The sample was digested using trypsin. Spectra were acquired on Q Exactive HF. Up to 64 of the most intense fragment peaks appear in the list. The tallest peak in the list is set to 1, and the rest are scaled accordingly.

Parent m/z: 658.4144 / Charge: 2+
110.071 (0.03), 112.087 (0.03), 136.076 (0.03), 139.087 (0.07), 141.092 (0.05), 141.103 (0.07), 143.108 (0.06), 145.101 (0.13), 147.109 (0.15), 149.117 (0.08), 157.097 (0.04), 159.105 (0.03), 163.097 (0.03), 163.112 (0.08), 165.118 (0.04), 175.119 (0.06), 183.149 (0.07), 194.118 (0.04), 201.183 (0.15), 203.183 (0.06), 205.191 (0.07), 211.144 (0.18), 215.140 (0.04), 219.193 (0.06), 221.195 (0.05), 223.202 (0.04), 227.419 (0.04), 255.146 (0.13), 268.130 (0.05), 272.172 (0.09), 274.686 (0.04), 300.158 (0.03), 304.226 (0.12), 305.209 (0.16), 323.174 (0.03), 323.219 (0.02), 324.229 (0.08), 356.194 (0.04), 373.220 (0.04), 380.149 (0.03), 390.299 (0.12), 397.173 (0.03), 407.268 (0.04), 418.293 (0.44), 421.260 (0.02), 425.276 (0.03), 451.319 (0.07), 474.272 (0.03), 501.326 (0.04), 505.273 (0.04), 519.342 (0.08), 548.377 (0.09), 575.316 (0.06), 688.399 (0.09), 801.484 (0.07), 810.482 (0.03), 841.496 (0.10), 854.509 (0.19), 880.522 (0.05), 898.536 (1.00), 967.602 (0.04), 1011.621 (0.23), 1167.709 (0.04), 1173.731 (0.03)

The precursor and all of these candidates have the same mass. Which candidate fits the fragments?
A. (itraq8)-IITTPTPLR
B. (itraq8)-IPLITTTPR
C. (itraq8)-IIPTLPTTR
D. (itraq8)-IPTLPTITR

Choose B, (itraq8)-IPLITTTPR.

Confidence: 99%
Matched peaks: y8 (898.536), b1 (418.293), y2-NH3 (255.146), a1 (390.299), y2 (272.172), y6 (688.399), int. PLI (324.229), y7 (801.484), y5 (575.316), y1 (175.119), y8-H2O (880.522), y3 (373.220), y3-NH3 (356.194), int. TTP (300.158), R-NH3 immonium (112.087), y4 (474.272), int. PLIT (425.276)